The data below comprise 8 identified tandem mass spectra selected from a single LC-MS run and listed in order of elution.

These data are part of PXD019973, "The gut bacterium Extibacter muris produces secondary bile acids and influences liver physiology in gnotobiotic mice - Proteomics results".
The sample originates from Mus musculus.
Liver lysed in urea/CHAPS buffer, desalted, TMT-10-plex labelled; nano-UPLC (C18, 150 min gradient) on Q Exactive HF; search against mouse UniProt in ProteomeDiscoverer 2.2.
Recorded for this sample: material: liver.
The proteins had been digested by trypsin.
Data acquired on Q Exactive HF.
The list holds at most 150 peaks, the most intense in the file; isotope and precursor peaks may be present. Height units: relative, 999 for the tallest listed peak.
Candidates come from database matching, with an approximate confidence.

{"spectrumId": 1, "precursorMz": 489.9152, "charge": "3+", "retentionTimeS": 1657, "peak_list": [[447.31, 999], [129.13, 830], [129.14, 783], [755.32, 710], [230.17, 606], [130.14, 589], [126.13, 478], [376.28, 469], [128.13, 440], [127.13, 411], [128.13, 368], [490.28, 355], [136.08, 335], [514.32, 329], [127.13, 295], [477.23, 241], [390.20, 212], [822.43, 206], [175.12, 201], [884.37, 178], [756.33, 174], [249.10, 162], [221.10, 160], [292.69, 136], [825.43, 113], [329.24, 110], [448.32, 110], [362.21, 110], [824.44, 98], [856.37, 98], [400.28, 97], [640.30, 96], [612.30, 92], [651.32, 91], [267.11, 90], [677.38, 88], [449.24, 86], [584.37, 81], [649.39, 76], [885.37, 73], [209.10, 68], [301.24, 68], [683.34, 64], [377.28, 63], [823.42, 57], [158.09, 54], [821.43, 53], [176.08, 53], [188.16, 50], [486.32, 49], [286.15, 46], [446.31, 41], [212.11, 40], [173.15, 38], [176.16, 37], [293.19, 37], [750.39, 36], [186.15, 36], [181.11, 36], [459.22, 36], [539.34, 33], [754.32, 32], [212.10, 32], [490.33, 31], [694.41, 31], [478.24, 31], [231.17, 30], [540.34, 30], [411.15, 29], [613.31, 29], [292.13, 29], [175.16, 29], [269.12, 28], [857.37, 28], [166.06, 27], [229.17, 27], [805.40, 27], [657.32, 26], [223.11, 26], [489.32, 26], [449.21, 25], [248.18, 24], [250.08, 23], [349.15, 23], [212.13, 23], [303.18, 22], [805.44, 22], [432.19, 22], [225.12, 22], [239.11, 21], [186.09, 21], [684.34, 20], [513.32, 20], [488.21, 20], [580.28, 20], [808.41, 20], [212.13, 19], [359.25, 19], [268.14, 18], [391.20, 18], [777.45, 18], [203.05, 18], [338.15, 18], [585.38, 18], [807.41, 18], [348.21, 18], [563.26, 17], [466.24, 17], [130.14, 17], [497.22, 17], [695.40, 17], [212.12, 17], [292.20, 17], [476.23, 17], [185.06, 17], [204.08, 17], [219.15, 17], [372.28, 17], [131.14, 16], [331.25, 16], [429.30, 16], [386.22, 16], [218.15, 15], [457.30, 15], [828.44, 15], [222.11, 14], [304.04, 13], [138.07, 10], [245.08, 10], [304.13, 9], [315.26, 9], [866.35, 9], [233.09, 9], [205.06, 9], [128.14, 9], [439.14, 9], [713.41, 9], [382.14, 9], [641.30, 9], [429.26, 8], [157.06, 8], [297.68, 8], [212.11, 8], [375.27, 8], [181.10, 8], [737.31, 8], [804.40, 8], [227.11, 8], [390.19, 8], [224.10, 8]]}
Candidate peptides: {"(tmt)-C(cam)SYDEHAK(tmt)": "99%"}
Calculated monoisotopic mass: 1466.7230 Da | Intensity explained: 72%
Peak assignments: 447.31 y2, 129.13 reporter ion, 129.14 reporter ion, 755.32 b4, 230.17 intact tag, 130.14 reporter ion, 126.13 reporter ion, 376.28 y1, 128.13 reporter ion, 127.13 reporter ion, 128.13 reporter ion, 136.08 imm Y, 127.13 reporter ion, 477.23 b2, 390.20 b1, 884.37 b5, 756.33 b4 isotope, 249.10 internal EH-H2O, 292.69 y3²⁺, 448.32 y2 isotope, 362.21 a1, 856.37 a5, 640.30 b3, 612.30 a3, 267.11 internal EH, 449.24 a2, 584.37 y3, 885.37 b5 isotope, 209.10 internal HA, 377.28 y1 isotope, 293.19 y3²⁺ isotope, 181.11 internal HA-CO, 459.22 b2-H2O, 478.24 b2 isotope, 231.17 intact tag isotope, 613.31 a3 isotope, 857.37 a5 isotope, 239.11 internal EH-CO, 359.25 y1-NH3, 391.20 b1 isotope, 338.15 internal EHA, 585.38 y3 isotope, 348.21 y4-H2O²⁺, 130.14 reporter ion, 695.40 y4-H2O, 131.14 reporter ion, 429.30 y2-H2O, 828.44 y5, 245.08 internal DE, 866.35 b5-H2O, 128.14 reporter ion, 713.41 y4, 382.14 internal DEH, 641.30 b3 isotope, 737.31 b4-H2O

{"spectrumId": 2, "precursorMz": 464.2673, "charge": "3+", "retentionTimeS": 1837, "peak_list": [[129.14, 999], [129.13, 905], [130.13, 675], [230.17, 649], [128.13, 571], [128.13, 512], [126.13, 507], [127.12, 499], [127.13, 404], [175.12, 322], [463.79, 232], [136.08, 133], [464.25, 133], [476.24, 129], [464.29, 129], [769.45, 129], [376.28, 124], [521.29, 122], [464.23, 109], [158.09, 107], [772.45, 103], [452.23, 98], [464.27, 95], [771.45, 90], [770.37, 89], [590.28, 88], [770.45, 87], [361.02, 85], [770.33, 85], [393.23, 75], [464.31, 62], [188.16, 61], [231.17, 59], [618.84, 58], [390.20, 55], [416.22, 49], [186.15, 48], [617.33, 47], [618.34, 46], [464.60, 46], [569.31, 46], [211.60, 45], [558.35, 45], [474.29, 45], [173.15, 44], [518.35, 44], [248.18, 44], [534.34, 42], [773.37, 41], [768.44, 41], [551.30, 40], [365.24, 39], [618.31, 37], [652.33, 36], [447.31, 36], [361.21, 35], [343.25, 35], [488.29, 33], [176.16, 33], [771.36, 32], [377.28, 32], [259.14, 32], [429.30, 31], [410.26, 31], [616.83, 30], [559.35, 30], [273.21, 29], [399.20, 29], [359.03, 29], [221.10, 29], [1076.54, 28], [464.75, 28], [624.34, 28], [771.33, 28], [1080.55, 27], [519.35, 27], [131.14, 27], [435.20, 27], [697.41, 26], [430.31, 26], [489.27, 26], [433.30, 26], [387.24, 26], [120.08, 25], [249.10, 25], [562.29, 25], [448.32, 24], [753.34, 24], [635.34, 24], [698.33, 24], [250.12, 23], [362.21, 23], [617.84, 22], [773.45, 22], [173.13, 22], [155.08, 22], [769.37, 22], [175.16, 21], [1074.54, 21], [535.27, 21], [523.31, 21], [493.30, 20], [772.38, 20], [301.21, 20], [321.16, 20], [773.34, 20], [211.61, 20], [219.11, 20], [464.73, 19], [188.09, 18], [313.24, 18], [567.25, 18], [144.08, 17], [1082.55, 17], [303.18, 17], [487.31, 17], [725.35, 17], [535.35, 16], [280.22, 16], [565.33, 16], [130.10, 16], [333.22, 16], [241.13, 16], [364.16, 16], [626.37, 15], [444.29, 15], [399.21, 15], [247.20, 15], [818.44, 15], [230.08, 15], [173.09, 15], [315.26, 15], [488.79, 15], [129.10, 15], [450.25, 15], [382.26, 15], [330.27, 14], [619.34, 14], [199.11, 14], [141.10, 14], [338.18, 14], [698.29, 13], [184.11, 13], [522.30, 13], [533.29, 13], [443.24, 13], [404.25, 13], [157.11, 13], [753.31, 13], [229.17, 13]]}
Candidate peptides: {"(tmt)-C(cam)VEK(tmt)PGSR": "98%"}
Calculated monoisotopic mass: 1389.7804 Da | Intensity explained: 59%
Peak assignments: 129.14 reporter ion, 129.13 reporter ion, 130.13 reporter ion, 230.17 intact tag, 128.13 reporter ion, 128.13 reporter ion, 126.13 reporter ion, 127.12 reporter ion, 127.13 reporter ion, 175.12 y1, 158.09 y1-NH3, 464.27 precursor³⁺, 231.17 intact tag isotope, 390.20 b1, 416.22 y4, 464.60 precursor³⁺ isotope, 618.31 b3, 488.29 b4²⁺, 399.20 y4-NH3, 131.14 reporter ion, 489.27 b2, 387.24 y5²⁺, 362.21 a1, 565.33 b6²⁺, 488.79 b4²⁺ isotope, 157.11 y1-H2O

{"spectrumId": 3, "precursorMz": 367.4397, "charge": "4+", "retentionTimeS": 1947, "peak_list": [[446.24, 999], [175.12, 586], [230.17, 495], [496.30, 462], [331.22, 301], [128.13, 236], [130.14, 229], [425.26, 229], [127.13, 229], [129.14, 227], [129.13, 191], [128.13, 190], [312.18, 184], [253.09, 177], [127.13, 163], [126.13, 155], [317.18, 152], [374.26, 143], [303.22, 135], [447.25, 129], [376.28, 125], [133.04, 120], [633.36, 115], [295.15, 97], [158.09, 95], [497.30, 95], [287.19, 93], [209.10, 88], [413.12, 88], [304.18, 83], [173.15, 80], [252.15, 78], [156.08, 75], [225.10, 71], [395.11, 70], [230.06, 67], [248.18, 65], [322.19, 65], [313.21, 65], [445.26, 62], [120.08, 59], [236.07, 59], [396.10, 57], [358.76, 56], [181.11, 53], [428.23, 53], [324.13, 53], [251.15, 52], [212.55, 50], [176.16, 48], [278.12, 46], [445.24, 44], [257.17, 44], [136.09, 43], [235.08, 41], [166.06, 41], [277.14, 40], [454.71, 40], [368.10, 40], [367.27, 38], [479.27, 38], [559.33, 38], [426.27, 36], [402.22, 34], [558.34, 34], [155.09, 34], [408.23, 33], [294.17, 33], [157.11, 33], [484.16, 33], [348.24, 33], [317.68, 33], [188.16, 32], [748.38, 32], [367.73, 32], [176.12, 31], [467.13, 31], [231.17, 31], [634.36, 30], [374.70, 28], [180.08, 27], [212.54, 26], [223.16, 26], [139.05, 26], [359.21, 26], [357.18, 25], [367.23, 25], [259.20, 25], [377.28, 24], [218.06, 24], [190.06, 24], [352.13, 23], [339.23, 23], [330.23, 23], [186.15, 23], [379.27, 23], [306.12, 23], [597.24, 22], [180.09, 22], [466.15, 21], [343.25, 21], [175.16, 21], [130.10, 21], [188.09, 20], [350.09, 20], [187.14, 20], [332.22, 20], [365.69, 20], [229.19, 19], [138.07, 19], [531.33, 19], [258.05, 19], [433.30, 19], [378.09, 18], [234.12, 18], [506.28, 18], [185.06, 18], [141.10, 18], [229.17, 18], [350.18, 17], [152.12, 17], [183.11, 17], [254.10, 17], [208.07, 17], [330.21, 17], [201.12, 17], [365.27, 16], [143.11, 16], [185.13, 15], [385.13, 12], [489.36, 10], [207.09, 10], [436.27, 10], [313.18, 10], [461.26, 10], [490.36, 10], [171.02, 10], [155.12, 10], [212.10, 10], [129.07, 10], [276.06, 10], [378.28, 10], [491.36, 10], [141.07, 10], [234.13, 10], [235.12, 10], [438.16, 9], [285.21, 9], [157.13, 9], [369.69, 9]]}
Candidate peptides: {"(tmt)-TDLC(cam)DHALHR": "99%"}
Calculated monoisotopic mass: 1465.7299 Da | Intensity explained: 70%
Peak assignments: 446.24 b2, 175.12 y1, 230.17 intact tag, 496.30 y4, 331.22 b1, 128.13 reporter ion, 130.14 reporter ion, 425.26 y3, 127.13 reporter ion, 129.14 reporter ion, 129.13 reporter ion, 128.13 reporter ion, 312.18 y2, 253.09 internal DH, 127.13 reporter ion, 126.13 reporter ion, 317.18 y5²⁺, 303.22 a1, 447.25 b2 isotope, 133.04 imm C(cam), 633.36 y5, 295.15 y2-NH3, 158.09 y1-NH3, 497.30 y4 isotope, 209.10 internal HA, 413.12 internal C(cam)DH, 225.10 internal DH-CO, 322.19 internal HAL, 181.11 internal HA-CO, 428.23 b2-H2O, 324.13 internal DHA, 251.15 internal LH, 454.71 y7²⁺, 479.27 y4-NH3, 559.33 b3, 426.27 y3 isotope, 408.23 y3-NH3, 294.17 y2-H2O, 157.11 y1-H2O, 484.16 internal C(cam)DHA, 317.68 y5²⁺ isotope, 748.38 y6, 176.12 y1 isotope, 231.17 intact tag isotope, 634.36 y5 isotope, 374.70 y6²⁺, 223.16 internal LH-CO, 332.22 b1 isotope, 365.69 y6-H2O²⁺, 531.33 a3, 254.10 internal DH isotope, 185.13 internal AL, 313.18 y2 isotope, 276.06 internal C(cam)D, 157.13 internal AL-CO

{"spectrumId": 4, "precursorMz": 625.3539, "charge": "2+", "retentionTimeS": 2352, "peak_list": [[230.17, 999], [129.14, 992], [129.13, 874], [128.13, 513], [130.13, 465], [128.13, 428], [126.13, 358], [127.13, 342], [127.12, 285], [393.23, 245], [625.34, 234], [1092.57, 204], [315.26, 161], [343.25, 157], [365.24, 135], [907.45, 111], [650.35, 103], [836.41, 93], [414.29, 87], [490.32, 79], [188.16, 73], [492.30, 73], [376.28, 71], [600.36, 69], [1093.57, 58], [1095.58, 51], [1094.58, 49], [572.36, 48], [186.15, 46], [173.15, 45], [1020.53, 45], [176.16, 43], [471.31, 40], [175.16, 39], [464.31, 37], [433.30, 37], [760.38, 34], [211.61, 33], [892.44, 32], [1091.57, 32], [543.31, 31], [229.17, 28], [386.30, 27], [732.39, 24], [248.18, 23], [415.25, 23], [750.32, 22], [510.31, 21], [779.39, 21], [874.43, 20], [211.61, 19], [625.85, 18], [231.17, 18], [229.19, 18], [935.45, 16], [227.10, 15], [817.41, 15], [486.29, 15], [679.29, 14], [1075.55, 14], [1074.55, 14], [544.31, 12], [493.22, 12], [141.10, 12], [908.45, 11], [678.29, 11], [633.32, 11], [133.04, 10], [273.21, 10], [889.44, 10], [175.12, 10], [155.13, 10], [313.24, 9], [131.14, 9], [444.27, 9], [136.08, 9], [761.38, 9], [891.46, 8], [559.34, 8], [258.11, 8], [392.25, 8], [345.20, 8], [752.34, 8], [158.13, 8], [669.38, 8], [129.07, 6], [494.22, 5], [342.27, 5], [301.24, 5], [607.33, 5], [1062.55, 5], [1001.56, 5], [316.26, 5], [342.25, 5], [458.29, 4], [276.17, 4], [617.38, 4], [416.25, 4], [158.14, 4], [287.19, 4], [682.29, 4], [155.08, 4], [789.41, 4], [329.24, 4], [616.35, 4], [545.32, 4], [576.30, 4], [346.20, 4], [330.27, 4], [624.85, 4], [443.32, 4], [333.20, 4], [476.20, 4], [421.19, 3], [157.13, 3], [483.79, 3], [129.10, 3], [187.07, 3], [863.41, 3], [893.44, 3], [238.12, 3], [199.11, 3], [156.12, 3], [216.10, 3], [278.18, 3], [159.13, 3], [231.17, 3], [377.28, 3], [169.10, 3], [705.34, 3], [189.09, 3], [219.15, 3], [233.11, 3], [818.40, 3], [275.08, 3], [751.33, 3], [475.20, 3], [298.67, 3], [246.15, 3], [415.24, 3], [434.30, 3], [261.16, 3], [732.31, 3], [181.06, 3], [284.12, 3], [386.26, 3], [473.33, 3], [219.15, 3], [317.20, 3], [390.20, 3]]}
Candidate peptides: {"(tmt)-LAGEC(cam)GGK(tmt)": "99%"}
Calculated monoisotopic mass: 1248.6902 Da | Intensity explained: 76%
Peak assignments: 230.17 intact tag, 129.14 reporter ion, 129.13 reporter ion, 128.13 reporter ion, 130.13 reporter ion, 128.13 reporter ion, 126.13 reporter ion, 127.13 reporter ion, 127.12 reporter ion, 315.26 a1, 343.25 b1, 907.45 y7, 650.35 y4, 836.41 y6, 414.29 b2, 490.32 y3, 376.28 y1, 600.36 b4, 572.36 a4, 471.31 b3, 433.30 y2, 760.38 b5, 386.30 a2, 732.39 a5, 779.39 y5, 874.43 b7, 231.17 intact tag isotope, 817.41 b6, 908.45 y7 isotope, 633.32 y4-NH3, 133.04 imm C(cam), 889.44 y7-H2O, 131.14 reporter ion, 761.38 b5 isotope, 258.11 internal AGE, 316.26 a1 isotope, 789.41 a6, 616.35 precursor-H2O²⁺, 443.32 a3, 377.28 y1 isotope, 275.08 internal C(cam)GG, 434.30 y2 isotope, 390.20 y5²⁺

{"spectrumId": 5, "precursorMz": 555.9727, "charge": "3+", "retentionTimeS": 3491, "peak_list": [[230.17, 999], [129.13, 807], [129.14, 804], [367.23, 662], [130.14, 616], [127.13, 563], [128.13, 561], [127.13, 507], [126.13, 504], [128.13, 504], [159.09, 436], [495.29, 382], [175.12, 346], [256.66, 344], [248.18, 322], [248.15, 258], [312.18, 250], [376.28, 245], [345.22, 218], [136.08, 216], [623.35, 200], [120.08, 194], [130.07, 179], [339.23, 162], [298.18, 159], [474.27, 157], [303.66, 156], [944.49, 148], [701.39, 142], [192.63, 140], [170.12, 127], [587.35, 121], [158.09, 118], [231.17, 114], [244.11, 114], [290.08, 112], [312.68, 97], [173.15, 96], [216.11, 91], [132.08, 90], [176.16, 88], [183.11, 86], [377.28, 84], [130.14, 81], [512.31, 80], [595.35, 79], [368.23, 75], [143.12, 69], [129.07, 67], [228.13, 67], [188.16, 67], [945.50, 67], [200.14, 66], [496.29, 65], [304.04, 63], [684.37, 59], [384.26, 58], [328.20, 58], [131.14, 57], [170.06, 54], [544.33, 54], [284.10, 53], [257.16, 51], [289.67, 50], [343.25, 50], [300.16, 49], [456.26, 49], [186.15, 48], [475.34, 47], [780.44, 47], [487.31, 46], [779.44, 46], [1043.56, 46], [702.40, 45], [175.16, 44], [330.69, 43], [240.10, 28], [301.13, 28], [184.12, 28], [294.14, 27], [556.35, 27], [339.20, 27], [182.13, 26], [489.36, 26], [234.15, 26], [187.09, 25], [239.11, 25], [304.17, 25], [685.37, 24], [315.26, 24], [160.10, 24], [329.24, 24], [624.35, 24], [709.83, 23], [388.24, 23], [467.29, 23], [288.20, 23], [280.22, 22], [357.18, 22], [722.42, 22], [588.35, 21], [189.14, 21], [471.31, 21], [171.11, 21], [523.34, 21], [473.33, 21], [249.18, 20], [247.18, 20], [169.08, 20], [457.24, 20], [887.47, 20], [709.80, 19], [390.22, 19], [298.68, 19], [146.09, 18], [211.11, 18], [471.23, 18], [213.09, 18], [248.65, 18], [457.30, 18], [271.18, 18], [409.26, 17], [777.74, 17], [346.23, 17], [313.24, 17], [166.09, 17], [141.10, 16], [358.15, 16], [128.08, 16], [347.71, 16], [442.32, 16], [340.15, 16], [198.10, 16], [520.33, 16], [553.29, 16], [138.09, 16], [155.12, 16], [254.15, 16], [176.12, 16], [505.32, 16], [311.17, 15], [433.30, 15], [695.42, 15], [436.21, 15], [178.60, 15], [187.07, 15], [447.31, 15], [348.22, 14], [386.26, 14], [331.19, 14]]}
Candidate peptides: {"(tmt)-HQQVGWNLEGLR": "99%"}
Calculated monoisotopic mass: 1664.8950 Da | Intensity explained: 72%
Peak assignments: 230.17 intact tag, 129.13 reporter ion, 129.14 reporter ion, 367.23 b1, 130.14 reporter ion, 127.13 reporter ion, 128.13 reporter ion, 127.13 reporter ion, 126.13 reporter ion, 128.13 reporter ion, 159.09 imm W, 495.29 b2, 175.12 y1, 248.15 b2²⁺, 312.18 b3²⁺, 345.22 y3, 623.35 b3, 339.23 a1, 474.27 y4, 303.66 b3-NH3²⁺, 944.49 y8, 701.39 y6, 587.35 y5, 158.09 y1-NH3, 231.17 intact tag isotope, 244.11 internal GW, 312.68 b3²⁺ isotope, 216.11 internal GW-CO, 130.14 reporter ion, 595.35 a3, 368.23 b1 isotope, 143.12 internal GL-CO, 228.13 internal QV, 945.50 y8 isotope, 200.14 internal QV-CO, 496.29 b2 isotope, 684.37 y6-NH3, 328.20 y3-NH3, 131.14 reporter ion, 300.16 internal LEG, 456.26 y4-H2O, 779.44 b5, 1043.56 y9, 702.40 y6 isotope, 301.13 internal WN, 304.17 b3-NH3²⁺ isotope, 685.37 y6-NH3 isotope, 160.10 imm W isotope, 624.35 b3 isotope, 467.29 a2, 288.20 y2, 357.18 internal NLE, 722.42 b4, 588.35 y5 isotope, 171.11 internal GL, 457.24 y4-NH3, 887.47 y7, 390.22 b5²⁺, 471.23 internal QVGW, 248.65 b2²⁺ isotope, 271.18 y2-NH3, 346.23 y3 isotope, 358.15 internal GWN, 176.12 y1 isotope, 187.07 internal EG

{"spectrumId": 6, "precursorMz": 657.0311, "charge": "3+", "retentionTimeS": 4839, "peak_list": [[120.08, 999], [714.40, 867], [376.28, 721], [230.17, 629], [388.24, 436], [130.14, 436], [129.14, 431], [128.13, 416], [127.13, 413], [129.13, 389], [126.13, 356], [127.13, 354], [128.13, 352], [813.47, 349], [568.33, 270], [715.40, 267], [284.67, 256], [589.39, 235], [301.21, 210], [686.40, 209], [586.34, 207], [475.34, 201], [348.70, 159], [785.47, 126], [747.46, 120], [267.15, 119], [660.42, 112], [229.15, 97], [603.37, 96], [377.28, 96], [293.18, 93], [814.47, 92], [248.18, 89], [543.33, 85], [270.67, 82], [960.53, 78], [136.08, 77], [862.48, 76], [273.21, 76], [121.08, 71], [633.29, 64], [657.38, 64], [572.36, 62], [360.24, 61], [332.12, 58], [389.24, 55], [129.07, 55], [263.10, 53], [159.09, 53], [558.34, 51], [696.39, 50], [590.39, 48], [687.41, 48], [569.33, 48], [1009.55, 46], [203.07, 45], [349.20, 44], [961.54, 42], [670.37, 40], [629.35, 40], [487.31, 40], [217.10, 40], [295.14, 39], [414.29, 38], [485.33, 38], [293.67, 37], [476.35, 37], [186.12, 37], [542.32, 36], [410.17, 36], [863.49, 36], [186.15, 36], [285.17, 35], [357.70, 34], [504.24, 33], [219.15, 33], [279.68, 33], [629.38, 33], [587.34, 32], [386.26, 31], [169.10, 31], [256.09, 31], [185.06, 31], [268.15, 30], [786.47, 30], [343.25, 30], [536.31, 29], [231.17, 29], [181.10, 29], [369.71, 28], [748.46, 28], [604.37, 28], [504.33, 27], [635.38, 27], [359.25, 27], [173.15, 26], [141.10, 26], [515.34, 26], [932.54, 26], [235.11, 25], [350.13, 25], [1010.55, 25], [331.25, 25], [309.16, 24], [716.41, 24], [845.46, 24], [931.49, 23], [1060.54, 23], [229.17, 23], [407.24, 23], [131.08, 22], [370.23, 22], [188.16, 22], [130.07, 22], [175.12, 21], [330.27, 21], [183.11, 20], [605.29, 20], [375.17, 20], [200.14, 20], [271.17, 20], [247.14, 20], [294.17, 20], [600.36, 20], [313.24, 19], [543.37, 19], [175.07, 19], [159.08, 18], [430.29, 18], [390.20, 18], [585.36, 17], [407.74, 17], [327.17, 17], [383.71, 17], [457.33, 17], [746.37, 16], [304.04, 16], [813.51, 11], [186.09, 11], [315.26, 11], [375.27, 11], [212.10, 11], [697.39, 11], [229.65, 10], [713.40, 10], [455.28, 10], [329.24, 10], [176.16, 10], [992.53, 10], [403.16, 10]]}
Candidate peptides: {"(tmt)-NLEQVLREEGHFLR": "90%"}
Calculated monoisotopic mass: 1968.0744 Da | Intensity explained: 55%
Peak assignments: 120.08 imm F, 714.40 b4, 230.17 intact tag, 130.14 reporter ion, 129.14 reporter ion, 128.13 reporter ion, 127.13 reporter ion, 129.13 reporter ion, 126.13 reporter ion, 127.13 reporter ion, 128.13 reporter ion, 813.47 b5, 568.33 b3-H2O, 715.40 b4 isotope, 686.40 a4, 586.34 b3, 785.47 a5, 814.47 b5 isotope, 121.08 imm F isotope, 558.34 a3, 696.39 b4-H2O, 687.41 a4 isotope, 569.33 b3-H2O isotope, 629.35 y5, 587.34 b3 isotope, 786.47 a5 isotope, 231.17 intact tag isotope, 716.41 b4 2nd isotope, 175.12 y1, 697.39 b4-H2O isotope

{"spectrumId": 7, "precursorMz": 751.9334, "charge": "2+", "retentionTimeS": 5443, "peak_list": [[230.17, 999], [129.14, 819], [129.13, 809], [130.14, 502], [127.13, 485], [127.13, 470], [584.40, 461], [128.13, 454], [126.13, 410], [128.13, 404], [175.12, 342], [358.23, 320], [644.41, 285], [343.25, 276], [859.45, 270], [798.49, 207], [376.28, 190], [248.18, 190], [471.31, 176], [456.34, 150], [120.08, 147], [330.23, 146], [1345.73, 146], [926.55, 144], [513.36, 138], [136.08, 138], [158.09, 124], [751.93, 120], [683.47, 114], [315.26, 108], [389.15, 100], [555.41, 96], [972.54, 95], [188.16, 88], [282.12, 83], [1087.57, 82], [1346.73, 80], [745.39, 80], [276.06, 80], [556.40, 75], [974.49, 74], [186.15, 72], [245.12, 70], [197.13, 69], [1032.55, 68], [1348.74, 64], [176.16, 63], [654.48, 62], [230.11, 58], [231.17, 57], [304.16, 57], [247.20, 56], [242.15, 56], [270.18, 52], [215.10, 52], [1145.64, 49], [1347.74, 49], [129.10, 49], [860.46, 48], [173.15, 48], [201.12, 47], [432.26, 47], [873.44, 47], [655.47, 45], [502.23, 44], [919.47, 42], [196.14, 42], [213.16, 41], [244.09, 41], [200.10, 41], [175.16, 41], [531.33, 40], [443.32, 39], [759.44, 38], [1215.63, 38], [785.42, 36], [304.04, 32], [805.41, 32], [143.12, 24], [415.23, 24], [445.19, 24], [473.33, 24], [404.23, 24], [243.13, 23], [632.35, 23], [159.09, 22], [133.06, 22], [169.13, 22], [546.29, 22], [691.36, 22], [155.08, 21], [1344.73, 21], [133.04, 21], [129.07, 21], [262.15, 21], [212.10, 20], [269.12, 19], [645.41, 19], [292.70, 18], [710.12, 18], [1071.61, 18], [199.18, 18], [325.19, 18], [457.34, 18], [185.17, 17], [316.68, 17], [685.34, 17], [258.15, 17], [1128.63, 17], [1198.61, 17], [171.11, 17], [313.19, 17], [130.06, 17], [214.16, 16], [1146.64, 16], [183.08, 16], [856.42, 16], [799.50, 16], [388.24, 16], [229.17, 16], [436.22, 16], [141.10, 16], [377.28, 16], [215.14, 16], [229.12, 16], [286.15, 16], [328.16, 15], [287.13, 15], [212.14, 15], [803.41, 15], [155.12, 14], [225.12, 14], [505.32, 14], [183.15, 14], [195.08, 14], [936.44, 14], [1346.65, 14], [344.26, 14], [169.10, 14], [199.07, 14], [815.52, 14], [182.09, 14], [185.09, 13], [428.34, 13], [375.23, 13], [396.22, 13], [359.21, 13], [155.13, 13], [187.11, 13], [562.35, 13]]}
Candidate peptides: {"(tmt)-QLLC(cam)DLVGISR": "99%"}
Calculated monoisotopic mass: 1501.8489 Da | Intensity explained: 64%
Peak assignments: 230.17 intact tag, 129.14 reporter ion, 129.13 reporter ion, 130.14 reporter ion, 127.13 reporter ion, 127.13 reporter ion, 584.40 b3, 128.13 reporter ion, 126.13 reporter ion, 128.13 reporter ion, 175.12 y1, 358.23 b1, 644.41 y6, 859.45 b5, 471.31 b2, 330.23 a1, 158.09 y1-NH3, 751.93 precursor²⁺, 389.15 internal LC(cam)D, 972.54 b6, 556.40 a3, 245.12 y2-NH3, 1032.55 y9, 231.17 intact tag isotope, 270.18 internal LVG, 1145.64 y10, 860.46 b5 isotope, 432.26 y4, 502.23 internal LLC(cam)D, 919.47 y8, 531.33 y5, 443.32 a2, 759.44 y7, 415.23 y4-NH3, 133.04 imm C(cam), 262.15 y2, 645.41 y6 isotope, 1071.61 b7, 258.15 internal GIS, 1128.63 b8, 1146.64 y10 isotope, 375.23 y3
Probably co-isolated: (tmt)-IIGAVDQIQLTQAQLEER/3 at m/z 752.09, with 304.16 y2, 456.34 b2, 513.36 b3, 546.29 y4, 683.47 b5, 745.39 y6, 798.49 b6, 873.44 y7, 926.55 b7, 974.49 y8, 1087.57 y9, 1215.63 y10

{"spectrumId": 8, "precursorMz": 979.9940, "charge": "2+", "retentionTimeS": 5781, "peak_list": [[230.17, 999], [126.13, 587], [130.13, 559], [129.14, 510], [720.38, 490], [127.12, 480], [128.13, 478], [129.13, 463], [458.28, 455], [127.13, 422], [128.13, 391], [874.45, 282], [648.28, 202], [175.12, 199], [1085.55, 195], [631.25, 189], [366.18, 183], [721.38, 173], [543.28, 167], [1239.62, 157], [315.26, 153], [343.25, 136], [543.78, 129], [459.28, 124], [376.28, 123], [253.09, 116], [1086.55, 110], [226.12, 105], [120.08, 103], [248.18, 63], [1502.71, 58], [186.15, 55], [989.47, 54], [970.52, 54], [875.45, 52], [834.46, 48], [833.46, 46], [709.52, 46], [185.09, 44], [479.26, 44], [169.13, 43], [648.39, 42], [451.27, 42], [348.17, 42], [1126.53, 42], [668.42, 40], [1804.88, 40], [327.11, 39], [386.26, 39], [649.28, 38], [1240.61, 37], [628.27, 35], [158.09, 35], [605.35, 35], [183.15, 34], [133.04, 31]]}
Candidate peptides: {"(tmt)-IDFDLHDLIPSC(cam)ER": "99%"}
Calculated monoisotopic mass: 1957.9771 Da | Intensity explained: 91%
Peak assignments: 230.17 intact tag, 126.13 reporter ion, 130.13 reporter ion, 129.14 reporter ion, 720.38 b4, 127.12 reporter ion, 128.13 reporter ion, 129.13 reporter ion, 458.28 b2, 127.13 reporter ion, 128.13 reporter ion, 874.45 y7, 648.28 y5, 175.12 y1, 1085.55 b7, 631.25 y5-NH3, 366.18 internal DLH, 721.38 b4 isotope, 543.28 b7²⁺, 1239.62 y10, 315.26 a1, 343.25 b1, 543.78 b7²⁺ isotope, 459.28 b2 isotope, 253.09 internal HD, 1086.55 b7 isotope, 120.08 imm F, 989.47 y8, 970.52 b6, 875.45 y7 isotope, 834.46 b5 isotope, 833.46 b5, 185.09 internal PS, 479.26 internal LHDL, 1126.53 y9, 649.28 y5 isotope, 1240.61 y10 isotope, 158.09 y1-NH3, 605.35 b3, 133.04 imm C(cam)